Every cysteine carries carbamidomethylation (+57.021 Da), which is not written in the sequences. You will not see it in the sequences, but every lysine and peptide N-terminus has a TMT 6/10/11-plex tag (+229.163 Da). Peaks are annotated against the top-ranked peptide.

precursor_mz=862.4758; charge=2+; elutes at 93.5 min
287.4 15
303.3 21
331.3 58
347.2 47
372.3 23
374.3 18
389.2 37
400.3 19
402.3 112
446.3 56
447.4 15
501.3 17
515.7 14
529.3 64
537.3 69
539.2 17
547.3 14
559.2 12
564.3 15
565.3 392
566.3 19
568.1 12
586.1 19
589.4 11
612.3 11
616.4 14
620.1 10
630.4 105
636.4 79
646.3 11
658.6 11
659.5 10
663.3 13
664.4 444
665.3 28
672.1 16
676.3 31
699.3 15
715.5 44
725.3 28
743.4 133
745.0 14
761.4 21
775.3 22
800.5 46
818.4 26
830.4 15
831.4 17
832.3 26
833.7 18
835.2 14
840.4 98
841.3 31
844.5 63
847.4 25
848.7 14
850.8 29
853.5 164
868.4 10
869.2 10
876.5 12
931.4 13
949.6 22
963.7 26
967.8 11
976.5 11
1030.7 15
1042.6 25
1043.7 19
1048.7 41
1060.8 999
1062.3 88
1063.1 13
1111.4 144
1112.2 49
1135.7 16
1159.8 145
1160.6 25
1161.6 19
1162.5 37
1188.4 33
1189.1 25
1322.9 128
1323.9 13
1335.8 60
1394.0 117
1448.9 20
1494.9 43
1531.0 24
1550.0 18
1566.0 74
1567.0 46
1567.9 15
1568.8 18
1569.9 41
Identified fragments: 389.2 = y3 +ITR, 676.3 = y6 +SAE, 963.7 = y9 +STV, 1060.8 = y10 +P, 1159.8 = y11 +V, 1322.9 = y12 +Y, 1394.0 = y13 +A, 331.3 = b1 +T, 402.3 = b2 +A, 565.3 = b3 +Y, 664.4 = b4 +V, 761.4 = b5 +P, 949.6 = b7 +ST, 1048.7 = b8 +V, 1335.8 = b11 +SAE, 372.3 = y3-17, 1042.6 = y10-18, 743.4 = b5-18, 303.3 = a1, 537.3 = a3, 636.4 = a4, 853.5 = precursor-18^2, 566.3 = b3 M+1, 665.3 = b4 M+1, 1160.6 = y11 M+1, 1323.9 = y12 M+1
Sequence: TAYVPSTVSAEITR [0.99]
Modifications: only the fixed ones
Chemical formula: C73[13C]4H127N18[15N]O25
Calculated monoisotopic mass: 1722.9355 Da
Taxon: Paratrimastix pyriformis
Neutral mass: 1722.937 Da

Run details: The sample is from Paratrimastix pyriformis. Conditions of this sample: material: cells; tmt channels: differential centrifugation subcellular fractions (LOPIT). The digesting enzyme was trypsin. Acquisition: CID on Orbitrap Fusion. The fragment scans are low resolution (about ±0.5 m/z).